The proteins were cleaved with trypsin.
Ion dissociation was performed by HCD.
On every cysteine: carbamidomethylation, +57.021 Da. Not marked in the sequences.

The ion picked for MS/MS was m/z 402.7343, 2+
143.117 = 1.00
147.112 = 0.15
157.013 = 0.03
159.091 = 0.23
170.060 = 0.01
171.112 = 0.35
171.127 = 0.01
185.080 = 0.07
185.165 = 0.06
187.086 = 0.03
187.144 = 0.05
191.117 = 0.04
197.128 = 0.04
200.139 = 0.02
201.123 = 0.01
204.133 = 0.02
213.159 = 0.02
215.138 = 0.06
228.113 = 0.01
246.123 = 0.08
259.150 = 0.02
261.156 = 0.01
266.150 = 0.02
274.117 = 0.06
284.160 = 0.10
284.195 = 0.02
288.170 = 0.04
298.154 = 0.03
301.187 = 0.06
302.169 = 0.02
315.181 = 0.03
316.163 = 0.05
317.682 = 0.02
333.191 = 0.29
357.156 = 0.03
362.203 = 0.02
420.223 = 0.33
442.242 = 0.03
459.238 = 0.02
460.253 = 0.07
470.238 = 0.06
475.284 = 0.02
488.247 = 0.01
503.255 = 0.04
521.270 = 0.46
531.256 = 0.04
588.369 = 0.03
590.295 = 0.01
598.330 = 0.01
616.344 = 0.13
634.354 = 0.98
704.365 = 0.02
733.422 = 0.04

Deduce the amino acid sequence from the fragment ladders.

The 2+ precursor ion, m/z 402.7343, has neutral mass 803.454 Da.

y ions, from the C-terminus, starting at water plus a proton (19.018):
y1 147.112: +128.094 = K
y2 333.191: +186.079 = W
y3 420.223: +87.032 = S
y4 521.270: +101.047 = T
y5 634.354: +113.084 = L/I
y6 733.422: +99.068 = V
From the final y ion to the full peptide (MH+): 71.04 = A

Here is the b series, read from the N-terminus and starting from a proton (1.007):
b2 171.112: +170.105 = a gap, perhaps A + V, or G + L/I
b3 284.195: +113.083 = L/I

Matched to AVLTSWK, 803.454 Da calc. The steps do not tell L from I, so the letters chosen there are not shown by the ladders.

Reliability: very strong, 99%
Annotation: a2 (143.117); y1 (147.112); immonium W (159.091); b2 (171.112); int(VL-CO) (185.165); int(LT-CO) (187.144); int(LT-H2O) (197.128); int(VL) (213.159); int(LT) (215.138); int(SW-CO) (246.123); int(SW) (274.117); int(LTS-H2O) (284.160); b3 (284.195); int(LTS) (302.169); y2-H2O (315.181); y2-NH3 (316.163); y5 2+ (317.682); y2 (333.191); y3 (420.223); int(LTSW) (488.247); y4-H2O (503.255); y4 (521.270); y5-H2O (616.344); y5 (634.354); y6 (733.422)